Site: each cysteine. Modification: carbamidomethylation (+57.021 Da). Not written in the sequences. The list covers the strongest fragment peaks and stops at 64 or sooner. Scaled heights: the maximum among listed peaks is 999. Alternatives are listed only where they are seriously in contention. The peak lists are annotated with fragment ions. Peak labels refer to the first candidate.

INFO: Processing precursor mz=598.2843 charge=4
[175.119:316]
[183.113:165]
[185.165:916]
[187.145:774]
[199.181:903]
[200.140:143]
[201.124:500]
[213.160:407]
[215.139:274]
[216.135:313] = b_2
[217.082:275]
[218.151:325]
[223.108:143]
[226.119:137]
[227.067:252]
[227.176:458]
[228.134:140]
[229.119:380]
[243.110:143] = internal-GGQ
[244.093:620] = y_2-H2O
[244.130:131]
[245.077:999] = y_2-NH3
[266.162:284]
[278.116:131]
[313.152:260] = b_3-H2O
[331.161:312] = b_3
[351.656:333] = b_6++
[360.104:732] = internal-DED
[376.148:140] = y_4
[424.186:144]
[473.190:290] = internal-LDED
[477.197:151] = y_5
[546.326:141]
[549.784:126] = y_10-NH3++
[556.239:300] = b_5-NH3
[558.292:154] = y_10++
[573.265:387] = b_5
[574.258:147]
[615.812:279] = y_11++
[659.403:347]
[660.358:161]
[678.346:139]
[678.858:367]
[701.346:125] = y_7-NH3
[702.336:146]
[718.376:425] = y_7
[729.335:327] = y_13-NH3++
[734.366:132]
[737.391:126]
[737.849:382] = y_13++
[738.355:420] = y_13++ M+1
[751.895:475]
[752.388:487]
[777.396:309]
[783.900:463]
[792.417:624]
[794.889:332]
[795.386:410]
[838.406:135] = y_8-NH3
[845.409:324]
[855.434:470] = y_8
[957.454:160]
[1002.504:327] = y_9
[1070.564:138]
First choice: SKDQNETLDEDLFHKLTGGQD
Confidence in the match: very high, 99%
Mass error: +2.0 ppm | Intensity explained: 39% | Bonds covered: 12 of 20 | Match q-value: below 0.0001 | Protein: Fermitin family homolog 1 (Fermt1, P59113) | Position in protein: 657-677 | Organism: Mus musculus | Observed mass: 2389.108 Da | Order not fixed by the main ion series: S1-K2, Q4-N5, T7-L8, D9-E10, K15-L16, G18-D21

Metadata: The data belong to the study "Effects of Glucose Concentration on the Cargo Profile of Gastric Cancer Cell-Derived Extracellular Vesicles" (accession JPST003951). The specimen is from Mus musculus. Sample details: strain: GAN-KP gastric cancer cells; material: extracellular vesicles from conditioned medium. enzyme=trypsin. Measurements were performed with Q Exactive as the instrument.